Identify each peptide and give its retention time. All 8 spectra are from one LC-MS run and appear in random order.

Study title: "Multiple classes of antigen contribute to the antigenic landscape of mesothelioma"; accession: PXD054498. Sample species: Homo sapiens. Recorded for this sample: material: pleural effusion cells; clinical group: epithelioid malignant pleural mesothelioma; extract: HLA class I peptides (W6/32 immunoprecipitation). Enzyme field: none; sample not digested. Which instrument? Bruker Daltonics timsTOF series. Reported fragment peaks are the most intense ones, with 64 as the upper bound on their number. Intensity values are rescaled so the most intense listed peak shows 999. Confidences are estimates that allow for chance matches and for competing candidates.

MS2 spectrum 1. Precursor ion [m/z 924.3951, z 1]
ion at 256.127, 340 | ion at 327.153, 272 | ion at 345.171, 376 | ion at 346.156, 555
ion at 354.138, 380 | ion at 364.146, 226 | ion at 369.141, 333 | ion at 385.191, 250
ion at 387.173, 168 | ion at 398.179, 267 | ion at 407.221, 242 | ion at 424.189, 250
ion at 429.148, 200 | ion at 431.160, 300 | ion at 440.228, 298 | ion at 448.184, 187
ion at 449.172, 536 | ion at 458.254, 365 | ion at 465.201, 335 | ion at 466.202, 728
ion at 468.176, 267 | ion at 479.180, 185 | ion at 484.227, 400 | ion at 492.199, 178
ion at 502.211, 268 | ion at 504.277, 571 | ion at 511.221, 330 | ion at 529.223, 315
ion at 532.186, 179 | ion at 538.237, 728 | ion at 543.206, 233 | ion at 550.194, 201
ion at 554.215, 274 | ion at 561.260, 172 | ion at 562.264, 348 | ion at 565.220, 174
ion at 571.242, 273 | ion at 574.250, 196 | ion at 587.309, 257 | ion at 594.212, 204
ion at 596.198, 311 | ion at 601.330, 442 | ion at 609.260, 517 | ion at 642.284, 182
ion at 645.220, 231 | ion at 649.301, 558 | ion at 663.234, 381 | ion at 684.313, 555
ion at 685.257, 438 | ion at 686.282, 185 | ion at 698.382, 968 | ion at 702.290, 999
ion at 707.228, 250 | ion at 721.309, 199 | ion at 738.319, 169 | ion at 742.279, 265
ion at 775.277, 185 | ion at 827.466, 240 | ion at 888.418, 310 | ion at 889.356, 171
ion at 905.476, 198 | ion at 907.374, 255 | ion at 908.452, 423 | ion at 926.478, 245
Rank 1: GEAQANMGF
Estimated confidence: 0.90
Lower-ranked matches: none
Identified fragments: 354.14: y3, 369.14: b4-NH3, 468.18: y4, 554.22: b6-NH3, 571.24: b6, 685.26: b7-NH3, 702.29: b7, 721.31: y7-NH3, 738.32: y7, 742.28: b8-NH3, 907.37: prec-NH3
RT (min): 21.7

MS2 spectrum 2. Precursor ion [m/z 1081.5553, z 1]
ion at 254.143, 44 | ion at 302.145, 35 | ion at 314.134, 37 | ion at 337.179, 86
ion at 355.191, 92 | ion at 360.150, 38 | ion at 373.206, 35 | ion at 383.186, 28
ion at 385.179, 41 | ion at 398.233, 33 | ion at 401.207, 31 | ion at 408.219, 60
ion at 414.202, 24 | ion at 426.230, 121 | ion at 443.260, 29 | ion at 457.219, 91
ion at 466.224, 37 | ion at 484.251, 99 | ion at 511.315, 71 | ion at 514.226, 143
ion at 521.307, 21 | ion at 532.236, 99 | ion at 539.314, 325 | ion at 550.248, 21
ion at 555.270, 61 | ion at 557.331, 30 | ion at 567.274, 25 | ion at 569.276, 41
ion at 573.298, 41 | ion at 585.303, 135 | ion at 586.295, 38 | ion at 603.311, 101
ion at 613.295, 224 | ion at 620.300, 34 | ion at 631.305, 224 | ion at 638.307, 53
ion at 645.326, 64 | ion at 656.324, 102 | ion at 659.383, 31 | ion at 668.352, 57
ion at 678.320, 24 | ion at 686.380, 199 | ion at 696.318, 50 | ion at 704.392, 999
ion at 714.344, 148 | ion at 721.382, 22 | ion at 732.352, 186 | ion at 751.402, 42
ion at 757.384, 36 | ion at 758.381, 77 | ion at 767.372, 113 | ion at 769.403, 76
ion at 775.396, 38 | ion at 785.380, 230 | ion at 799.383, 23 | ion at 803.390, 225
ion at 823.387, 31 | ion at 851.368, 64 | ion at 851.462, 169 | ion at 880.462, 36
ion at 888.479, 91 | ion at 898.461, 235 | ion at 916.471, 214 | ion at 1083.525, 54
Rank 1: ETFPGVTALF
Estimated confidence: 0.99
Lower-ranked matches: none
Identified fragments: 302.15: internal FPG, 355.19: internal PGVT, 426.23: internal PGVTA, 514.23: b5-H2O, 532.24: b5, 539.31: internal PGVTAL, 603.31: a6, 613.30: b6-H2O, 631.31: b6, 686.38: y7-H2O, 704.39: y7, 714.34: b7-H2O, 732.35: b7, 775.40: a8, 785.38: b8-H2O, 803.39: b8, 851.46: y8, 888.48: a9, 898.46: b9-H2O, 916.47: b9
RT (min): 54.5

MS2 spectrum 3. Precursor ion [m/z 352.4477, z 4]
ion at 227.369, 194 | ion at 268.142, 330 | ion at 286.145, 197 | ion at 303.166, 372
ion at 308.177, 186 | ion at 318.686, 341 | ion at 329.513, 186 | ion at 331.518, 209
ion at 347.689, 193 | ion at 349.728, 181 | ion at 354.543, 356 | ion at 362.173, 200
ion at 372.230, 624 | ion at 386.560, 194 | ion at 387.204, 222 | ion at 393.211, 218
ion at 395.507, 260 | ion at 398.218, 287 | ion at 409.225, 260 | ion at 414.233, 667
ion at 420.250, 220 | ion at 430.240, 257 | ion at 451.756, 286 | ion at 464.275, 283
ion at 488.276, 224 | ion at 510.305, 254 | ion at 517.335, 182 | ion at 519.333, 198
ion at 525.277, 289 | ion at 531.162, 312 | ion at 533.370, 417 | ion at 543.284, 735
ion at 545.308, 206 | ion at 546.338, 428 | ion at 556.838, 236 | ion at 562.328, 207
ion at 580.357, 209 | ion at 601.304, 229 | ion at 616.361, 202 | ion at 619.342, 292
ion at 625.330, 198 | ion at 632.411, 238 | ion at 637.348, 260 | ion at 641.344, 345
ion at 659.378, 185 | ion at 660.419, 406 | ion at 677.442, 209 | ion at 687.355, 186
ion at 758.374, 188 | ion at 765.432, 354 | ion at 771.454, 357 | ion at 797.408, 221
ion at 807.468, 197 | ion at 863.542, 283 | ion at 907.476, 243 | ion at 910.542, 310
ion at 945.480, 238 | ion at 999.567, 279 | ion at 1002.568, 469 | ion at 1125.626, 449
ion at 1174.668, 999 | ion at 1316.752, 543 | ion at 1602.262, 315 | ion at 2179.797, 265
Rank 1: REKEVKRYLW
Estimated confidence: 0.99
Lower-ranked matches: none
Identified fragments: 268.14: b2-H2O, 286.15: b2, 414.23: b3, 488.28: y7-H2O^2+, 525.28: b4-H2O, 543.28: b4, 545.31: b8^2+, 625.33: b5-NH3, 637.35: y4, 765.43: y5
RT (min): 19.6

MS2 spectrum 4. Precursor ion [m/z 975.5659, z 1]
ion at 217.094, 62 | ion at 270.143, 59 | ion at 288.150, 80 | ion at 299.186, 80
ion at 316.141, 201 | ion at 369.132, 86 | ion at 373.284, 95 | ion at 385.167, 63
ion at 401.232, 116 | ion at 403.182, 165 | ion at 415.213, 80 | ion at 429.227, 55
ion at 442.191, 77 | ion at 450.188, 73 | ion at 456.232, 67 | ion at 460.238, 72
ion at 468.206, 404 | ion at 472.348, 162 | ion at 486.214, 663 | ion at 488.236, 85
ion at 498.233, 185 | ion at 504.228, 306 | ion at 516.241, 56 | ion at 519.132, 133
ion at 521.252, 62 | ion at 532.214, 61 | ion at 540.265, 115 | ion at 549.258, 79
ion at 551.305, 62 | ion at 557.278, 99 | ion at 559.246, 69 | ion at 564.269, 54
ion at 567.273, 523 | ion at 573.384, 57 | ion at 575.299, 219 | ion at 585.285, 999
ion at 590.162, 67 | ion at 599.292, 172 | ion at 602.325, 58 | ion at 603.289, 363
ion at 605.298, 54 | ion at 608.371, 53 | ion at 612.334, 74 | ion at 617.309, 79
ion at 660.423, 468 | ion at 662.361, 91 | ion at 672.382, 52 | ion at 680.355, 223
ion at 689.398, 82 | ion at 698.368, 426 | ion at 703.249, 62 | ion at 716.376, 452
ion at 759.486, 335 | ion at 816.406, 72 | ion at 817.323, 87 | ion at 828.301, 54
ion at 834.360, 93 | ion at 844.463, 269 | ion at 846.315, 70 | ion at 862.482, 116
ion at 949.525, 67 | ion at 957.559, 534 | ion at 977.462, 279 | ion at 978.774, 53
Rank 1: SEVSTVLKL
Estimated confidence: 0.99
Lower-ranked matches: none
Identified fragments: 288.15: a3, 316.14: b3, 373.28: y3, 385.17: b4-H2O, 401.23: internal STVL, 403.18: b4, 472.35: y4, 486.21: b5-H2O, 504.23: b5, 573.38: y5, 575.30: a6, 585.29: b6-H2O, 603.29: b6, 660.42: y6, 698.37: b7-H2O, 716.38: b7, 759.49: y7, 844.46: b8, 957.56: prec-H2O
RT (min): 34.1

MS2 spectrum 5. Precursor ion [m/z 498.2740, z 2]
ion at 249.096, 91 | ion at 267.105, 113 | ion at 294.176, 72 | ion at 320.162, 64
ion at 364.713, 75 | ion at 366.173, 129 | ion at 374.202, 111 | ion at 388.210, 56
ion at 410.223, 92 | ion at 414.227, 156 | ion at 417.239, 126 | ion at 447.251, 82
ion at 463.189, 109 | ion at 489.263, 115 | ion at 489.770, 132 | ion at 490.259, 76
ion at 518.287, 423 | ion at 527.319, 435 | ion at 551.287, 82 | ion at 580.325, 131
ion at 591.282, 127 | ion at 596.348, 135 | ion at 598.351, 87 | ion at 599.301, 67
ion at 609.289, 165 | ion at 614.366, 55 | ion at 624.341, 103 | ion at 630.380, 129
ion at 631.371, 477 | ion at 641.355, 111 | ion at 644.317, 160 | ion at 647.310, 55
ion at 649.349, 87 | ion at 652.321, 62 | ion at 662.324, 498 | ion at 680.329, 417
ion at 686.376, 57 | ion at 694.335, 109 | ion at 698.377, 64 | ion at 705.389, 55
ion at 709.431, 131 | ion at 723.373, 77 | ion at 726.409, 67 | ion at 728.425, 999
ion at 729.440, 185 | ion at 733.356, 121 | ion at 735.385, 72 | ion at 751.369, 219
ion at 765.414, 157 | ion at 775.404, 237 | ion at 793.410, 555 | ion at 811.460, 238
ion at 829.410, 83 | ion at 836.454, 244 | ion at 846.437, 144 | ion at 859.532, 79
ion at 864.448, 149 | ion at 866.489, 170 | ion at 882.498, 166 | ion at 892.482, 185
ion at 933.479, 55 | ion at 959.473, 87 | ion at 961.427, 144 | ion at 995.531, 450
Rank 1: EHVDKAIAL
Estimated confidence: 0.99
Lower-ranked matches: none
Identified fragments: 249.10: b2-H2O, 267.11: b2, 366.17: b3, 414.23: internal VDKA, 463.19: b4-H2O, 489.26: prec-H2O^2+, 489.77: prec-H2O^2+ iso1, 591.28: b5-H2O, 609.29: b5, 630.38: y6, 662.32: b6-H2O, 680.33: b6, 729.44: y7, 765.41: a7, 775.40: b7-H2O, 793.41: b7, 836.45: a8, 846.44: b8-H2O, 864.45: b8, 866.49: y8, 995.53: prec
RT (min): 17.7

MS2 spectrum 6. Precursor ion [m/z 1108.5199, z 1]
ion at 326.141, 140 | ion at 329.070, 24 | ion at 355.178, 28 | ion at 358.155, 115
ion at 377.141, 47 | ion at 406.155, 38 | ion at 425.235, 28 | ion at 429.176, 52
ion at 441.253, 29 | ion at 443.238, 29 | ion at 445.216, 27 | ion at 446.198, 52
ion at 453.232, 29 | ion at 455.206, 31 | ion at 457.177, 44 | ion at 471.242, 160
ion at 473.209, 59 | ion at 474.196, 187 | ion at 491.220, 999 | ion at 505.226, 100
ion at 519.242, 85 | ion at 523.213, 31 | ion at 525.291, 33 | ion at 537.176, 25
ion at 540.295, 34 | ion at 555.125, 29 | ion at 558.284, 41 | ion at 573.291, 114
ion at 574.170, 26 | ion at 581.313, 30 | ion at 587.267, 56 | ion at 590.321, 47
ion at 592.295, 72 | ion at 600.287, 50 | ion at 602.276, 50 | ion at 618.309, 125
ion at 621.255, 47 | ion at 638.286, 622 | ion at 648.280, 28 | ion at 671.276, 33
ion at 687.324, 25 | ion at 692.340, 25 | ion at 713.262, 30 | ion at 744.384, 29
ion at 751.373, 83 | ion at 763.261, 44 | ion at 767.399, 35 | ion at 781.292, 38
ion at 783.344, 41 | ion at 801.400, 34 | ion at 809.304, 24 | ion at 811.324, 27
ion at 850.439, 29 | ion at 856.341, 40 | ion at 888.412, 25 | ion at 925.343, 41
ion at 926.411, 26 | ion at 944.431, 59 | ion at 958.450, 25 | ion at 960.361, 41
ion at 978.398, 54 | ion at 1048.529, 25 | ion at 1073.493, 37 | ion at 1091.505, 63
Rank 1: EEVIFPNNF
Estimated confidence: 0.99
Lower-ranked matches: none
Identified fragments: 326.14: internal PNN, 358.16: b3, 453.23: b4-H2O, 471.24: b4, 473.21: y4-H2O, 474.20: y4-NH3, 491.22: y4, 590.32: a5, 618.31: b5, 621.26: y5-NH3, 638.29: y5, 751.37: y6, 850.44: y7, 926.41: b8-NH3, 1091.51: prec-NH3
RT (min): 46.5

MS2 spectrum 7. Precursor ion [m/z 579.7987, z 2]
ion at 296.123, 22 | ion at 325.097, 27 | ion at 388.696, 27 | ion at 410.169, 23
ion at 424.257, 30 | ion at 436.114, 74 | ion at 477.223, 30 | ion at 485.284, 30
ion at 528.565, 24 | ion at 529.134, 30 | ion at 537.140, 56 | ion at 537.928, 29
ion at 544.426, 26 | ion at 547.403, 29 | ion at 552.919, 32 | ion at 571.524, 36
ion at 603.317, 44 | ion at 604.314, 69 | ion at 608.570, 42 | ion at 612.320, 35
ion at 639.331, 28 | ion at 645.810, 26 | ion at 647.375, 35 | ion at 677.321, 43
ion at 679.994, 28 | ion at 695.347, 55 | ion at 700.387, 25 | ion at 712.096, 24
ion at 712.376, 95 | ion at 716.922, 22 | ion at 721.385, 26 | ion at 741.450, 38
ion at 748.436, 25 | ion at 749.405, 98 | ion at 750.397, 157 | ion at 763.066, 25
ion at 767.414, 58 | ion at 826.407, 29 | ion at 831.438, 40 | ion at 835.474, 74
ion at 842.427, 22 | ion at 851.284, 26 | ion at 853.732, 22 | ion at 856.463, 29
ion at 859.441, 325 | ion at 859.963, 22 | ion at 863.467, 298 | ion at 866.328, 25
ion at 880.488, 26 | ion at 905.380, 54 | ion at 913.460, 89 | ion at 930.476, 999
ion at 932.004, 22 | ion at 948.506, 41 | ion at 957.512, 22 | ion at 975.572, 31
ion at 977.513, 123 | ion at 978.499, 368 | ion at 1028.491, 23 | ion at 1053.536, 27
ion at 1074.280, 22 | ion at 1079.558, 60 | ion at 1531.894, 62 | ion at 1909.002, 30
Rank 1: DIAFRFLNY
Estimated confidence: 0.99
Lower-ranked matches: none
Identified fragments: 296.12: y2, 603.32: b5, 695.35: y5-NH3, 712.38: y5, 750.40: b6, 835.47: a7, 842.43: y6-NH3, 859.44: y6, 863.47: b7, 913.46: y7-NH3, 930.48: y7, 977.51: b8
RT (min): 52.7

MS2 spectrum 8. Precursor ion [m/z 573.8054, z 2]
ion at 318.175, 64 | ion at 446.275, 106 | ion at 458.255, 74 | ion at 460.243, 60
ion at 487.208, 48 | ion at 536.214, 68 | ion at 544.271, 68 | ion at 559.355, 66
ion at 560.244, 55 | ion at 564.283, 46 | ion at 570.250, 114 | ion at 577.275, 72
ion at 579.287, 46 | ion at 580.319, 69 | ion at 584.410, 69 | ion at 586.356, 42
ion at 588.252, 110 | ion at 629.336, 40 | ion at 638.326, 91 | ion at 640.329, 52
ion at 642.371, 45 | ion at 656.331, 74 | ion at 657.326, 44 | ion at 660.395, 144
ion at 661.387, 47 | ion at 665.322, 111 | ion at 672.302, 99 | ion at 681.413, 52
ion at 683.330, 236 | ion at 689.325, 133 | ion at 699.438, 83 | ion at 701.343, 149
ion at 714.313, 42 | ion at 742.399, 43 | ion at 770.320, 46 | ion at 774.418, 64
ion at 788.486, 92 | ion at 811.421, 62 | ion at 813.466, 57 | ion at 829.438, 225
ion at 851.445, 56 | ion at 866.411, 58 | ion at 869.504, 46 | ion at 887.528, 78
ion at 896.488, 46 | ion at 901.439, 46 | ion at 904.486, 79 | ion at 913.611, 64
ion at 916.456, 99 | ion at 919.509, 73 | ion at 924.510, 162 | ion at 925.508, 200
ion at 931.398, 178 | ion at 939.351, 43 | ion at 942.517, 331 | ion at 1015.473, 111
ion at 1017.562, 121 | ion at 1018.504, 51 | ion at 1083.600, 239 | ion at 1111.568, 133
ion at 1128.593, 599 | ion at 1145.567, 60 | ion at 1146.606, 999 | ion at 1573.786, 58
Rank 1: ENDKTIKLW
Estimated confidence: 0.99
Lower-ranked matches: none
Identified fragments: 318.18: y2, 446.28: y3, 458.26: internal DKTI, 487.21: b4, 559.36: y4, 570.25: b5-H2O, 588.25: b5, 642.37: y5-H2O, 660.40: y5, 661.39: y5 iso1, 683.33: b6-H2O, 701.34: b6, 788.49: y6, 811.42: b7-H2O, 829.44: b7, 924.51: b8-H2O, 925.51: b8-NH3, 942.52: b8, 1017.56: y8, 1146.61: prec
RT (min): 27.3